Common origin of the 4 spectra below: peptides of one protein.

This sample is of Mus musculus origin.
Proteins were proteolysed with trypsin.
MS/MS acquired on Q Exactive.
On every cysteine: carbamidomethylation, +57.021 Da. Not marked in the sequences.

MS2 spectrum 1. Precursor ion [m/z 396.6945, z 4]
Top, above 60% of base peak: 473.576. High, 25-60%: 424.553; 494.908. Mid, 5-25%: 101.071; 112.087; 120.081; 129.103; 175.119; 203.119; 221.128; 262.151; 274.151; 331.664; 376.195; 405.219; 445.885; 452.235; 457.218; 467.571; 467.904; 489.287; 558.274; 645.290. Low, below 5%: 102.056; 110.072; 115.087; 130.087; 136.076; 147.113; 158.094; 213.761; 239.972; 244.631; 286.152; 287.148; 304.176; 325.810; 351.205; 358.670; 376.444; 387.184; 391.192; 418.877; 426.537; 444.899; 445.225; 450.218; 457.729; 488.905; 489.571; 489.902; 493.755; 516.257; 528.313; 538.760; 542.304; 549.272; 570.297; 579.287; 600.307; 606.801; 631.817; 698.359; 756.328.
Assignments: y1 = 175.119, y2 = 262.151, y3 = 391.192, y4(2+) = 274.151, y5(2+) = 331.664, y7(2+) = 452.235, y10(3+) = 445.885, y11(3+) = 494.908, b3(2+) = 203.119, y1-17 = 158.094, y5-17 = 645.290, y6-17(2+) = 387.184, b4-18 = 516.257, a2 = 221.128, Q immonium = 101.071, E immonium = 102.056, R-17 immonium = 112.087, F immonium = 120.081
Likeliest peptide: TFREM[+15.9949]LQDRESR (99%)

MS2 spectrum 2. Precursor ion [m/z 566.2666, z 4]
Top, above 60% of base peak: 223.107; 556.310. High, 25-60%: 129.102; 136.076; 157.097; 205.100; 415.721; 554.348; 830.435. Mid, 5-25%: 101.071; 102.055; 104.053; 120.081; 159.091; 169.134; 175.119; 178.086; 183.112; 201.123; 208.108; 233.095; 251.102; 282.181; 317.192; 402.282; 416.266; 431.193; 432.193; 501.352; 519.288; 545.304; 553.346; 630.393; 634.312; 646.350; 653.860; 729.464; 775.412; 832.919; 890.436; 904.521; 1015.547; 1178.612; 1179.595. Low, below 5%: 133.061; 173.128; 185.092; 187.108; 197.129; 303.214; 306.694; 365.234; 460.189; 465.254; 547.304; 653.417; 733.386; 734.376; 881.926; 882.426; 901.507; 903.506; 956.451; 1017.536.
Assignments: y1 = 175.119, y2 = 303.214, y3 = 402.282, y4 = 501.352, y5 = 630.393, y6 = 729.464, y6(2+) = 365.234, y8 = 901.507, y9 = 1015.547, y10 = 1178.612, y11(2+) = 653.860, y13(2+) = 775.412, y14(2+) = 832.919, y15(2+) = 890.436, b2 = 251.102, y5-18(2+) = 306.694, y15-17(2+) = 881.926, b2-18 = 233.095, a2 = 223.107, E immonium = 102.055, M immonium = 104.053, Y immonium = 136.076, W immonium = 159.091, y15-17(2+) iso1 = 882.426
Likeliest peptide: SYTMDDGWKYNGDVEVVKR (99%)

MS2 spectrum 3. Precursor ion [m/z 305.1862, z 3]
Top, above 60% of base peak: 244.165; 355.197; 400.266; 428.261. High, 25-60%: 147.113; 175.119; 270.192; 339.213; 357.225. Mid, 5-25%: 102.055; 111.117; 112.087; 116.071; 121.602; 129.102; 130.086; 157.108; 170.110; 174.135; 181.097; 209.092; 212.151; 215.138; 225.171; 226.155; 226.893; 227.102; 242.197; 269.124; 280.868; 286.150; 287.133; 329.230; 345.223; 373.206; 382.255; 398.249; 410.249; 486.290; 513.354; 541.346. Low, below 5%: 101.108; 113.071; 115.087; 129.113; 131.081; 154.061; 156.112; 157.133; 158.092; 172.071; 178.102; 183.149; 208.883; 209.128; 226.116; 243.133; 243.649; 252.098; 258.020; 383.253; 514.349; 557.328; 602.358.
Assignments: y1 = 147.113, y2 = 244.165, y3 = 373.206, y4 = 486.290, y4(2+) = 243.649, y5 = 557.328, b2 = 270.192, b3 = 357.225, b4 = 428.261, b5 = 541.346, y1-18 = 129.102, y1-17 = 130.086, y2-18 = 226.155, y3-18 = 355.197, y3-18(2+) = 178.102, b3-18 = 339.213, b3-18(2+) = 170.110, b4-18 = 410.249, a1 = 129.113, a2 = 242.197, a3 = 329.230, a4 = 400.266, internal EP-18 = 209.092, internal IE-28 = 215.138, internal EP = 227.102, internal IE = 243.133, K immonium = 101.108, E immonium = 102.055, R-17 immonium = 112.087
Likeliest peptide: RISAIEPK (99%)

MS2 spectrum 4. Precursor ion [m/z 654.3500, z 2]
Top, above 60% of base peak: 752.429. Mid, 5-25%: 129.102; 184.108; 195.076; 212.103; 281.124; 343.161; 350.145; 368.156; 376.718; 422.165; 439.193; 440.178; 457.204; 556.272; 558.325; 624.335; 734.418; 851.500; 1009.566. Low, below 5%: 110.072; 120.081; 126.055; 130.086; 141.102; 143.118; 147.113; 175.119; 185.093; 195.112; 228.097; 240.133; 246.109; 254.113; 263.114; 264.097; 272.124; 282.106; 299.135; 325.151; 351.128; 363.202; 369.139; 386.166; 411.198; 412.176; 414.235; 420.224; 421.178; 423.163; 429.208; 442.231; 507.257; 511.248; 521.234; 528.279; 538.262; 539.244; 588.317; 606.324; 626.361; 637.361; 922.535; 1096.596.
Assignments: y1 = 147.113, y6 = 558.325, y8 = 752.429, y8(2+) = 376.718, y9 = 851.500, y10 = 922.535, y11 = 1009.566, y12 = 1096.596, b2 = 212.103, b3 = 299.135, b4 = 386.166, b5 = 457.204, b6 = 556.272, y1-18 = 129.102, y1-17 = 130.086, y7-18 = 637.361, y8-18 = 734.418, b2-17 = 195.076, b3-18 = 281.124, b3-17 = 282.106, b4-18 = 368.156, b4-17 = 369.139, b5-18 = 439.193, b5-17 = 440.178, b6-18 = 538.262, b6-17 = 539.244, a2 = 184.108, a5 = 429.208, a6 = 528.279, internal PS = 185.093, internal PP = 195.112, internal SSA-18 = 228.097, internal SSA = 246.109, internal PSS-18 = 254.113, internal PSS = 272.124, internal PSSA = 343.161, internal PPPA = 363.202, internal PPPAG = 420.224, internal PSSAV = 442.231, internal PPPAGS = 507.257
Likeliest peptide: NPSSAVPPPAGSVK (99%)

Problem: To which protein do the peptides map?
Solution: LIM domain only 7 (Lmo7, A0AAQ4VMW3).